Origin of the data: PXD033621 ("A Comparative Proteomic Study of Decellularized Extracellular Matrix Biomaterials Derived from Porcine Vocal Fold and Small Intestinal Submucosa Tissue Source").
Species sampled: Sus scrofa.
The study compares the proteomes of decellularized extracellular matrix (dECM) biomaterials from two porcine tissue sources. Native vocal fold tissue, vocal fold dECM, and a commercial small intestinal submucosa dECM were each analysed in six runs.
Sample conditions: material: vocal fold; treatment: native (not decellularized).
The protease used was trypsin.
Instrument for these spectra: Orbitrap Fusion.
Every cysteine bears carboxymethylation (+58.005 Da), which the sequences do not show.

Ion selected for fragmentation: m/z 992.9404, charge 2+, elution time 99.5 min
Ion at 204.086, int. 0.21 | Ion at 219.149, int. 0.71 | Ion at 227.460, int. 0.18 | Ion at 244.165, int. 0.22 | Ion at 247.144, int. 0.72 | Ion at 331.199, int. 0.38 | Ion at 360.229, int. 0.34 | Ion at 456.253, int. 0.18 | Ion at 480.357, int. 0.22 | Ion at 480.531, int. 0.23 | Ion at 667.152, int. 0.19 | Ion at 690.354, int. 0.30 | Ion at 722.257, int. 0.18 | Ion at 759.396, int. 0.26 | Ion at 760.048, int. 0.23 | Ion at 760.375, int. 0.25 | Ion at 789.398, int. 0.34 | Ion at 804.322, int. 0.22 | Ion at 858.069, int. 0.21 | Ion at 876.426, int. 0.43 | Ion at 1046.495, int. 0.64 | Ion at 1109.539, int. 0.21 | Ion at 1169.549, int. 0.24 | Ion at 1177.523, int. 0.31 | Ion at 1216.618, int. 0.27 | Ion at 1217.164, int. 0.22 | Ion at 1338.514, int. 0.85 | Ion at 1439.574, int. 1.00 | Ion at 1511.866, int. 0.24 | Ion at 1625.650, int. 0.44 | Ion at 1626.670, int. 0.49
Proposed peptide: VFIWTCDDASGNTWSPK - 0.99
Calculated mass: 1983.8673 Da
Precursor error: -0.5 ppm
Explained intensity: 55%
Backbone bonds with an ion: 9 of 16
Stretches of unproven order: V1-F2, D7-A9, G11-W14, P16-K17
Peaks accounted for: 219.149 -> a2, 244.165 -> y2, 247.144 -> b2, 331.199 -> y3, 360.229 -> b3, 789.398 -> y7, 804.322 -> y14-H2O++, 876.426 -> y8, 1177.523 -> y11, 1338.514 -> y12, 1439.574 -> y13, 1625.650 -> y14